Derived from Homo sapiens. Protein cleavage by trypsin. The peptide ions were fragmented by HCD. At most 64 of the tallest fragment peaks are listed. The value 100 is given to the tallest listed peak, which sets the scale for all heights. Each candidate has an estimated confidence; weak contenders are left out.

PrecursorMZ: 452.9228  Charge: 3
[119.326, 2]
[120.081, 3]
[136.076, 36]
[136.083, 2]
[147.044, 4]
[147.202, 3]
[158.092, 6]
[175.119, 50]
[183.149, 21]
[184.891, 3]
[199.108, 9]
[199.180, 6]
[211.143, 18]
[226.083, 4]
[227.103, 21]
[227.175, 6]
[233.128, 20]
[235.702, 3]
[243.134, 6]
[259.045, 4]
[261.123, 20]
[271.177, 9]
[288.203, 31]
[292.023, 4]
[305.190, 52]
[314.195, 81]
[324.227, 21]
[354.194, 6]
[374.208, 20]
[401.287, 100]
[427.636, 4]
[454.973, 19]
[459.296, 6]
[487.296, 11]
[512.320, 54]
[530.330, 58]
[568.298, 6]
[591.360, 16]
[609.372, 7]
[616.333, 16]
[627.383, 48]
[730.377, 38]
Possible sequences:
- YPILENPEILR - 99%
Modifications: none; Chemical formula: C63H101N15O18; Calculated monoisotopic mass: 1355.7449 Da; Precursor error: +1.2 ppm; Bonds covered: 9 of 10; Protein match: Cyclin-H (CCNH, P51946); Species: Homo sapiens; Measured neutral mass: 1355.747 Da
What each peak is:
175.12,y1
288.20,y2
401.29,y3
530.33,y4
627.38,y5
314.20,y5++
261.12,b2
374.21,b3
487.30,b4
616.33,b5
730.38,b6
158.09,y1-NH3
271.18,y2-NH3
512.32,y4-H2O
609.37,y5-H2O
305.19,y5-H2O++
233.13,a2
459.30,a4
183.15,int. PI-CO
199.11,int. PE-CO
199.18,int. IL-CO
211.14,int. PI
227.10,int. PE
227.18,int. IL
243.13,int. LE
324.23,int. PIL
136.08,imm. Y